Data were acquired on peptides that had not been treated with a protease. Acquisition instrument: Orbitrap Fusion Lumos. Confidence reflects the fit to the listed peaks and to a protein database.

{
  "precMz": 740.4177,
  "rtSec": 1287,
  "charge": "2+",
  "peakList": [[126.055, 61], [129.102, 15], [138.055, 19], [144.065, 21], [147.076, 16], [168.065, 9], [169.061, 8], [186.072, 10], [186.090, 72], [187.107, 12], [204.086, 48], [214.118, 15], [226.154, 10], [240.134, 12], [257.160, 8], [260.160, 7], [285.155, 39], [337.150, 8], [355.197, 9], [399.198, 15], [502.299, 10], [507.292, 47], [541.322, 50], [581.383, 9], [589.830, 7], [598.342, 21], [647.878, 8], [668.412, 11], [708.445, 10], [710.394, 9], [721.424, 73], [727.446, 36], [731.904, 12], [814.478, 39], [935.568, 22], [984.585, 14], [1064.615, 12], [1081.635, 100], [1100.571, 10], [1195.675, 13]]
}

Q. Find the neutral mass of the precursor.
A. With 1.00728 as the proton mass, (m/z − 1.00728) × 2 = 1478.821 Da.

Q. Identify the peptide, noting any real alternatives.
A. ANVNPGISPKKNLQ
Match probability: 0.99

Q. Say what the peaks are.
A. y1 147.076; y2 260.160; y4 502.299; y6 727.446; y7 814.478; y9 984.585; y10 1081.635; y10^2 541.322; y11 1195.675; y11^2 598.342; y12^2 647.878; b2 186.090; b3 285.155; b4 399.198; y10-NH3 1064.615; y11-NH3^2 589.830; b2-NH3 169.061; a3 257.160; parent-NH3^2 731.904; NV internal 214.118; PK internal 226.154; PGIS internal 355.197

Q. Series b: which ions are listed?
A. b2, b3 and b4.

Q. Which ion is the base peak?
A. Ion y10 is the peak at m/z 1081.635: the last 10 residues (PGISPKKNLQ), charge 1+.

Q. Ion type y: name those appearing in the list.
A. y1, y2, y4, y6, y7, y9, y10, y11 and y12.